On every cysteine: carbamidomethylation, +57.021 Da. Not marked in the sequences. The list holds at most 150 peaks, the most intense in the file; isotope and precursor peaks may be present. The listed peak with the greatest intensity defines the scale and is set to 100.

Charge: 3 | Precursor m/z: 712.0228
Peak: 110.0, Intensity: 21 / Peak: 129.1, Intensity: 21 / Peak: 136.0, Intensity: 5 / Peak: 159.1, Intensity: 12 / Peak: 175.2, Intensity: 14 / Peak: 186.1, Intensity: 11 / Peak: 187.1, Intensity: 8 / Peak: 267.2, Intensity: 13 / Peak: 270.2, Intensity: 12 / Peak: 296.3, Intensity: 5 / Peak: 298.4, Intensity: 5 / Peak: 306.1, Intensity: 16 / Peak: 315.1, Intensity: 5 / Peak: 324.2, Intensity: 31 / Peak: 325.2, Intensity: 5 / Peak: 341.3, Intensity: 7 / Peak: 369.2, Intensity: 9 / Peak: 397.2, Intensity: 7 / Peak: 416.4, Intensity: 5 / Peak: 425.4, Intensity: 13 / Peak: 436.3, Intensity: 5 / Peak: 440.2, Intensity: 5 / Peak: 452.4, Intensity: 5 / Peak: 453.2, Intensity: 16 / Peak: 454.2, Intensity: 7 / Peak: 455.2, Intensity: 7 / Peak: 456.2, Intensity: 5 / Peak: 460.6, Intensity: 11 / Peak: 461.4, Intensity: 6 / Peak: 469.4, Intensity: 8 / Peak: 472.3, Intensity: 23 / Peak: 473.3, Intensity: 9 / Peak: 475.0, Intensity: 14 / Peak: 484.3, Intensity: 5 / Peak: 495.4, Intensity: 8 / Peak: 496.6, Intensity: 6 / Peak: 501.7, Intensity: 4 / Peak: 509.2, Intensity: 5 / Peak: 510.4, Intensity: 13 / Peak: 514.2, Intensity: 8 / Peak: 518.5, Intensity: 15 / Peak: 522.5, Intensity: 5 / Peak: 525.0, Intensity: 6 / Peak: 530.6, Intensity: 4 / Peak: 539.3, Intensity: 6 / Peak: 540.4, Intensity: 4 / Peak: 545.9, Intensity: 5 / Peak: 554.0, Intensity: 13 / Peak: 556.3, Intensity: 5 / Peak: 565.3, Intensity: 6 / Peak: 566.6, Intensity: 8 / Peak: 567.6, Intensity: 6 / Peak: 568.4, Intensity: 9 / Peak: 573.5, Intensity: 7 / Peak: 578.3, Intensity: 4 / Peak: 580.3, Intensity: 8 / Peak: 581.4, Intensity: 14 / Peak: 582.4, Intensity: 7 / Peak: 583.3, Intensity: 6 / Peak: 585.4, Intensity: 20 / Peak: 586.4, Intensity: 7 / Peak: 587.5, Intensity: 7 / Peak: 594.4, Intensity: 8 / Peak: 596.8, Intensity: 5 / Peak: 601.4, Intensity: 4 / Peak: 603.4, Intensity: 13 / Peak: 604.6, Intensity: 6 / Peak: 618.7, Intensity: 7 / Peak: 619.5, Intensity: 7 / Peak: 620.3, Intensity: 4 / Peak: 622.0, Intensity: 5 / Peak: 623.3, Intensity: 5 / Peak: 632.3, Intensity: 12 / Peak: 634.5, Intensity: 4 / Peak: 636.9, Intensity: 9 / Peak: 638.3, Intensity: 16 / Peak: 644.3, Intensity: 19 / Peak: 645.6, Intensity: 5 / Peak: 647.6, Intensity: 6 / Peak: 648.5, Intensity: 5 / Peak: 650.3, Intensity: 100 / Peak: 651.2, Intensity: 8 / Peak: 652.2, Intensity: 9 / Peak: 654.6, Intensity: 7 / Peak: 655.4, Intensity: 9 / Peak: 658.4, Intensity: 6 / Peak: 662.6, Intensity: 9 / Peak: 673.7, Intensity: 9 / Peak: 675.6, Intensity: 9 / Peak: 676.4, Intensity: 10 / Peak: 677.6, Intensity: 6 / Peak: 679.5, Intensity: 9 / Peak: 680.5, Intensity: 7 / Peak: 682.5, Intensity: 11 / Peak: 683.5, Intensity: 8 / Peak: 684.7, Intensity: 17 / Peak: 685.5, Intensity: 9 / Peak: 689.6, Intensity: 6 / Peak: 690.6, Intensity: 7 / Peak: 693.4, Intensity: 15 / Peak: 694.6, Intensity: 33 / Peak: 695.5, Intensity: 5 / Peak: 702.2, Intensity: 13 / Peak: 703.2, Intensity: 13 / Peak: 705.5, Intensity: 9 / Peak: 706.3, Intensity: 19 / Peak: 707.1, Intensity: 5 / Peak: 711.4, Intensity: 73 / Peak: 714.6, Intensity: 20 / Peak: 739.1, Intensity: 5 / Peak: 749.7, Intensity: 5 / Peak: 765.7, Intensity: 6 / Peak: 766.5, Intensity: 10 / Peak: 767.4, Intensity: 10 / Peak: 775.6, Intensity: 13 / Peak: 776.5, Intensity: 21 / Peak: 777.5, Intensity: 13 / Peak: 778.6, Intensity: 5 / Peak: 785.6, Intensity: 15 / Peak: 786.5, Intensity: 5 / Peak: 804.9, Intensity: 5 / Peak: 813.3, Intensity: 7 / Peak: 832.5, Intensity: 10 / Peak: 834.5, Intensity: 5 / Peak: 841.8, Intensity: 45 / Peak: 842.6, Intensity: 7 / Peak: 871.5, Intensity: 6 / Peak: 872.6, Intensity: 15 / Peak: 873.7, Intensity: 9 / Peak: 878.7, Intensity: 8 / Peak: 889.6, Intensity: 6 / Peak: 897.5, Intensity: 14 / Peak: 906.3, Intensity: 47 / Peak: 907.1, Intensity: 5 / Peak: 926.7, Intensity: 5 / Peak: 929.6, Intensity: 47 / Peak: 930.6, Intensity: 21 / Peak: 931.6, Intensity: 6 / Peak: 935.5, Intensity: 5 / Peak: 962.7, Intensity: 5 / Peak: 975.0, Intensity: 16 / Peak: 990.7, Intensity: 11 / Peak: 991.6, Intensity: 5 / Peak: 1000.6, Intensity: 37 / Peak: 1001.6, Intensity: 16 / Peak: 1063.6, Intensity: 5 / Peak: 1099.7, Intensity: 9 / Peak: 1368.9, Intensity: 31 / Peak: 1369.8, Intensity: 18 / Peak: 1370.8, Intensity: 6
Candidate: SVHEGAGKPGDVAGSAELPAER, 0.99
Formula: C89H144N28O33
Calculated monoisotopic mass: 2133.0451 Da
Error: +0.7 ppm
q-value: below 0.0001
Protein: Phosphatidylserine synthase, putative (TGME49_273540, S8GA55)
Protein positions: 107-128
Neutral mass: 2133.047 Da
Order not shown by the fragments: S1-V2, G5-A6, P9-D11, P19-E21
Annotation: imm H at 110.0, a2 at 159.1, y1 at 175.2, a3 at 296.3, b3-18 at 306.1, b3 at 324.2, b4 at 453.2, y4 at 472.3, y4 M+1 at 473.3, b11^2 at 518.5, b6 at 581.4, y5 at 585.4, y5 M+1 at 586.4, b13^2 at 603.4, b7 at 638.3, y20^3 at 650.3, b15^2 at 675.6, p-18^3 at 706.3, y6 at 714.6, b8 at 766.5, b17^2 at 775.6, y7 at 785.6, y7 M+1 at 786.5, y18^2 at 841.8, y8 at 872.6, y8 M+1 at 873.7, y19^2 at 906.3, y9 at 929.6, y9 M+1 at 930.6, y10 at 1000.6, y10 M+1 at 1001.6, y11 at 1099.7, y14 at 1368.9, y14 M+1 at 1369.8

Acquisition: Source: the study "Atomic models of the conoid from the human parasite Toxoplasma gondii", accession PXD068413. Source species: Toxoplasma gondii. Protein digestion was performed with trypsin. Spectra from Orbitrap Eclipse. Low-resolution MS/MS; allow 0.5 m/z on fragment masses.